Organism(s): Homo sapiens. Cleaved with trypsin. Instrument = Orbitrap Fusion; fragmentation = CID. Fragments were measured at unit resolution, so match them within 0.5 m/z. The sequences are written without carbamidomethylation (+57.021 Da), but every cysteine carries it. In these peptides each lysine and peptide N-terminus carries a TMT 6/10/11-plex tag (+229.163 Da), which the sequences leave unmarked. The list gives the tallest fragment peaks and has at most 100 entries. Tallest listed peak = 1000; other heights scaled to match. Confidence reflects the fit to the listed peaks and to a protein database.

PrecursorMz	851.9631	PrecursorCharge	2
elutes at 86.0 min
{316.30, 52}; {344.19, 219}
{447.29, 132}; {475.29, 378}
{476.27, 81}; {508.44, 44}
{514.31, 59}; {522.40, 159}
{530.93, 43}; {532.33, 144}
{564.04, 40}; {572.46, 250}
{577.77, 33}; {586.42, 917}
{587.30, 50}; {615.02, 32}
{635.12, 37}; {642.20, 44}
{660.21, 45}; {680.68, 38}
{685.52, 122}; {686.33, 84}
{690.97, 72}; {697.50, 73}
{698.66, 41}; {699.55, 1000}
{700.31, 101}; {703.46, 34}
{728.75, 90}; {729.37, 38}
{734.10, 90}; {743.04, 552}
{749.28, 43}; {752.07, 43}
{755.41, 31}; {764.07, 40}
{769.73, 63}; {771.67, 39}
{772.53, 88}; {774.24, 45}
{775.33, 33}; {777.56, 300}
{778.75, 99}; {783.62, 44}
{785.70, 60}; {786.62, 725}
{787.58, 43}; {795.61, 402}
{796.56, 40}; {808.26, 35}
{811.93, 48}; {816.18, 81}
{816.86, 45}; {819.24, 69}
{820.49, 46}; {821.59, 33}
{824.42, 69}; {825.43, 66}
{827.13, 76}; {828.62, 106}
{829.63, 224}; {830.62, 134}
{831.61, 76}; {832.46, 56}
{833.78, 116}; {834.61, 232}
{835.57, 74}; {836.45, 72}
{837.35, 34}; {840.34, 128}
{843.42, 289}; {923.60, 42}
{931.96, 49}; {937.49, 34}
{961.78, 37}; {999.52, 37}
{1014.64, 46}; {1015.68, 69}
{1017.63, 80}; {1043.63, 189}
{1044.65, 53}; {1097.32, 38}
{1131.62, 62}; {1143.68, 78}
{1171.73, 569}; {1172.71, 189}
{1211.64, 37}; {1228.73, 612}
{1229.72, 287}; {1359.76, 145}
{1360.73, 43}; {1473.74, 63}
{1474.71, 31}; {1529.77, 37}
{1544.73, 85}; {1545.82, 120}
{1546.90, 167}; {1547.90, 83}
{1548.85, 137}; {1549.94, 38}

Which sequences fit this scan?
{"NMPNKQPESSL": "99%"}

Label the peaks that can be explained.
699.55: b8^2
586.42: b6^2
786.62: b10^2
1228.73: y9
1171.73: b6
743.04: b9^2
475.29: b2
1229.72: y9 M+1
572.46: b3
344.19: b1
1172.71: b6 M+1
1043.63: b5
522.40: b5^2
1359.76: y10
532.33: y5
447.29: a2
476.27: b2 M+1
1017.63: y7
1143.68: a6
1015.68: a5
1131.62: y8
514.31: y5-H2O
1044.65: b5 M+1
316.30: a1
1360.73: y10 M+1
999.52: y7-H2O
1211.64: y9-NH3
615.02: y9^2

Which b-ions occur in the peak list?
b1, b2, b3, b5, b6, b8, b9 and b10.

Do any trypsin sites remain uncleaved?
1: after K5.